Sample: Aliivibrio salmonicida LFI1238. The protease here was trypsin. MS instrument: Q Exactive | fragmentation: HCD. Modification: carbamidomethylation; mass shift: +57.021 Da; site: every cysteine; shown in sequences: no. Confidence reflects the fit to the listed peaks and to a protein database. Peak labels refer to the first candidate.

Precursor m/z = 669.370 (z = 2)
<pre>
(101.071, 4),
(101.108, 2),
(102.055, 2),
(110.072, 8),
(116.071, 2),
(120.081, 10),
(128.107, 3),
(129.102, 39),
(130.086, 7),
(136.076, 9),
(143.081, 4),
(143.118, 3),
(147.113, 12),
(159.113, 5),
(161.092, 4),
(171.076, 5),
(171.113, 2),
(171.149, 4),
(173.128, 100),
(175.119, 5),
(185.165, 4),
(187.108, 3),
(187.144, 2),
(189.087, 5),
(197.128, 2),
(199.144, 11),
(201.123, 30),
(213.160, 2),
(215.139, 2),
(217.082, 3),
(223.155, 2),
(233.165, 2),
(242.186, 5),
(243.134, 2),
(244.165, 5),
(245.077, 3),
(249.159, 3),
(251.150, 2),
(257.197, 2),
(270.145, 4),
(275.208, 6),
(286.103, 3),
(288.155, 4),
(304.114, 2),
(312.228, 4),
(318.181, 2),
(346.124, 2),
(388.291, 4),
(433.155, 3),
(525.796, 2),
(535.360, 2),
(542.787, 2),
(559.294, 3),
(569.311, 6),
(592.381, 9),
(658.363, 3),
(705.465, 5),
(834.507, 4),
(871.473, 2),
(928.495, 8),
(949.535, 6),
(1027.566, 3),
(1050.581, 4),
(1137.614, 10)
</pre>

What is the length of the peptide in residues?
Length: 12 residues.

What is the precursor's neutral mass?
M = (m/z − 1.00728) × 2 = 1336.725 Da.

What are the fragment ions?
a2	173.128
y1-H2O	129.102
b2	201.123
y1	147.113
y10	1137.614
imm(F)	120.081
y5	592.381
y1-NH3	130.086
y2	275.208
y10++	569.311
y8	949.535
int LK	242.186
int ST	189.087
int ST-H2O	171.076
y6	705.465
y9	1050.581
y3	388.291
y7	834.507
b3-H2O	270.145
b3	288.155
int ST-CO	161.092
int IG-CO	143.118
int DE	245.077
int STD-H2O	286.103
int TD	217.082
int STDE	433.155
int EI-CO	215.139
int IGF	318.181
int IG	171.113
int STD	304.114
imm(E)	102.055
int EI	243.134
y9++	525.796
int TDE	346.124
y4	535.360
imm(K)	101.108
y2-H2O	257.197

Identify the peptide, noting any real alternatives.
SLSTDEIGFLKK
Confidence: 99%
Next best: none found

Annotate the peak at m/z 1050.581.
Assignment for m/z 1050.581: y9, i.e. the last 9 residues (TDEIGFLKK), charge 1+.

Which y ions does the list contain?
y1, y2, y3, y4, y5, y6, y7, y8, y9 and y10.